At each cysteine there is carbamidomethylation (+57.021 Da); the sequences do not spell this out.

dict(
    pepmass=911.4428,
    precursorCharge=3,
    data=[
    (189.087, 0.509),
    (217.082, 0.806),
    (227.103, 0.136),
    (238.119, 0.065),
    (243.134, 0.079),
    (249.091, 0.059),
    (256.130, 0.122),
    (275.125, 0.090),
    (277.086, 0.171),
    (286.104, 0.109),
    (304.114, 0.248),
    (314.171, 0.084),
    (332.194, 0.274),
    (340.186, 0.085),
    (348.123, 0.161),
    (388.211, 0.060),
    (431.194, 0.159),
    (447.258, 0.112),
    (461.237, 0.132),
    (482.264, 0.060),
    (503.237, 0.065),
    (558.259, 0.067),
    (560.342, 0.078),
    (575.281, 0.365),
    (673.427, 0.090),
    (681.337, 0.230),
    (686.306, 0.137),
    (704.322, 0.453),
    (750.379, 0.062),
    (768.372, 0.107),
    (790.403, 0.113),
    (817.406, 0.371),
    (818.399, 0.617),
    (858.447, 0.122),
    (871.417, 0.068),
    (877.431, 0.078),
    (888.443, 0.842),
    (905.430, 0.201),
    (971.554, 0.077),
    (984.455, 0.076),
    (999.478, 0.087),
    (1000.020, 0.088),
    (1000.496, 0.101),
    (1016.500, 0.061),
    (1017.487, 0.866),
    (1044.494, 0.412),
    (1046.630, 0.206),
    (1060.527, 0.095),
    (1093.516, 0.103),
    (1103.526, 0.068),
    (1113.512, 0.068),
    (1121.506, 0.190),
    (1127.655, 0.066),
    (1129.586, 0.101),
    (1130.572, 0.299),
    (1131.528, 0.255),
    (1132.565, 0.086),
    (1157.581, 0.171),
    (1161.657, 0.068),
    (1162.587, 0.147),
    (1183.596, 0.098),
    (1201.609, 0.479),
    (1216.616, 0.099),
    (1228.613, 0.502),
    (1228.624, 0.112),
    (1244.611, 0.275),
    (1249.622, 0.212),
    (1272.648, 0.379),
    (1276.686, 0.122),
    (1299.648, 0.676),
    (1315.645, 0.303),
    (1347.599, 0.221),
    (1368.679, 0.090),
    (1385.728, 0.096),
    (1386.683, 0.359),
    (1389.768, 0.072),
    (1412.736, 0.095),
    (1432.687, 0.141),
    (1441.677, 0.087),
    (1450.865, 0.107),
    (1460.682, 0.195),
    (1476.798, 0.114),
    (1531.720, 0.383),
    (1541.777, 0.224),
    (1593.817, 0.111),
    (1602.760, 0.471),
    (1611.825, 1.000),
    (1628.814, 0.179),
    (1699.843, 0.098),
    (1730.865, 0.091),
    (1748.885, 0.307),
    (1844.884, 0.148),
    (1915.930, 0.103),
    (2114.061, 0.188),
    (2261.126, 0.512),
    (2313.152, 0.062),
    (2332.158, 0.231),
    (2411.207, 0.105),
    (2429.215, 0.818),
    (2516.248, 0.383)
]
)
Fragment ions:
ion	m/z
y(3)	332.19
y(4)	461.24
y(5)	575.28
y(6)	704.32
y(7)	817.41
y(8)	888.44
y(9)	1017.49
y(10)	1130.57
y(11)	1201.61
y(12)	1272.65
y(13)	1385.73
y(15)	1611.83
y(16)	1748.89
y(18)²⁺	1000.02
y(19)	2114.06
y(20)	2261.13
y(21)	2332.16
y(22)	2429.22
y(23)	2516.25
b(2)	217.08
b(3)	304.11
b(10)	1121.51
b(12)	1347.60
b(13)	1460.68
b(14)	1531.72
b(15)	1602.76
b(17)	1844.88
b(18)	1915.93
y(5)-NH3	558.26
y(6)-H2O	686.31
y(8)-NH3	871.42
y(9)-H2O	999.48
y(11)-H2O	1183.60
y(15)-H2O	1593.82
y(16)-H2O	1730.87
y(21)-H2O²⁺	1157.58
y(22)-H2O	2411.21
y(23)-H2O²⁺	1249.62
b(3)-H2O	286.10
a(2)	189.09
a(10)	1093.52
a(13)	1432.69
internal PE	227.10
internal SPA-H2O	238.12
internal EI	243.13
internal SPA	256.13
internal HH	275.13
internal EIA	314.17
internal PEI	340.19
internal LHH	388.21
internal PAFD	431.19
internal PEIAA	482.26
internal DLHH	503.24
internal PAFDLH	681.34
Rank 1: SESPAFDLHHPEIAALEALENEGQK (very high)
Mods: none
Elemental formula: C119H182N32O42
Calculated mass: 2731.3089 Da
Mass error: -0.9 ppm
Bonds covered: 19 of 24
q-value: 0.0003
Neutral mass: 2731.307 Da
Residues whose order the peaks leave open: S1-E2, L8-H9, P11-E12, G23-K25

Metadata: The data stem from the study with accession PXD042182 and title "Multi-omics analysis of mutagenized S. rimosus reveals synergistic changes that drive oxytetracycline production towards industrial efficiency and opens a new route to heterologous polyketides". The analysed material came from Streptomyces rimosus subsp. rimosus. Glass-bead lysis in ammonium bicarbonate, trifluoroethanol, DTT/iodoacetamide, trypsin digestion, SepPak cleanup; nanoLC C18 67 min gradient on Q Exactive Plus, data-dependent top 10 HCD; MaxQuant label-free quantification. Experimental condition: material: cells. Protein cleavage by trypsin. Note that fragments of known charge are reported as if singly charged.